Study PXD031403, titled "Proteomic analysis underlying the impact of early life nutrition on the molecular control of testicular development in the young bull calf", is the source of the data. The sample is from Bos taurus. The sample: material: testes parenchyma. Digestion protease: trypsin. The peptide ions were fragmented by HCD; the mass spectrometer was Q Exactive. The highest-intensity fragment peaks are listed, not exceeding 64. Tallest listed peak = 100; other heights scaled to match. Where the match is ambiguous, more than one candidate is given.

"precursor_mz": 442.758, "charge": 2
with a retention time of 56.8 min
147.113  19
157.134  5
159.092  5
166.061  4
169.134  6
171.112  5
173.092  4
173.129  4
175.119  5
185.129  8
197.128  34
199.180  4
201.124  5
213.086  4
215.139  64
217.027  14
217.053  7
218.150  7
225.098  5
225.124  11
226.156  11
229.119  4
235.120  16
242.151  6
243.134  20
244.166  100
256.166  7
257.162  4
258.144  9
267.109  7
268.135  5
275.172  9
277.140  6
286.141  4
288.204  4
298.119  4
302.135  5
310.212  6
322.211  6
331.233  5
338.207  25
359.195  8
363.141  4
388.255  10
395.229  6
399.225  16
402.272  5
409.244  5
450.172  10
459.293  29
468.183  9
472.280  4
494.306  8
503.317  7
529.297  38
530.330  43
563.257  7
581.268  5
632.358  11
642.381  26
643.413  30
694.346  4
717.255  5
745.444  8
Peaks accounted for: 147.113 y1; 171.112 internal-LG; 201.124 internal-LD-CO; 213.086 internal-DP; 215.139 a2; 225.124 b2-H2O; 226.156 y2-H2O; 229.119 internal-LD; 243.134 b2; 244.166 y2; 286.141 internal-GLD; 338.207 b3-H2O; 359.195 y3; 395.229 b4-H2O; 399.225 internal-LGLD; 472.280 y4; 529.297 y5; 642.381 y6
Proposed sequence: EILGLDPK, 99%
Calculated mass: 883.5015 Da; Explained intensity: 48%; Bonds covered: 6 of 7; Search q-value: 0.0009; Measured neutral mass: 883.501 Da; Order taken from the database: E1-I2
Probably co-isolated: EHNSILETALAK (3+, m/z 442.57): 218.150 y2; 267.109 b2; 331.233 y3; 402.272 y4; 468.183 b4; 503.317 y5; 581.268 b5; 632.358 y6; 745.444 y7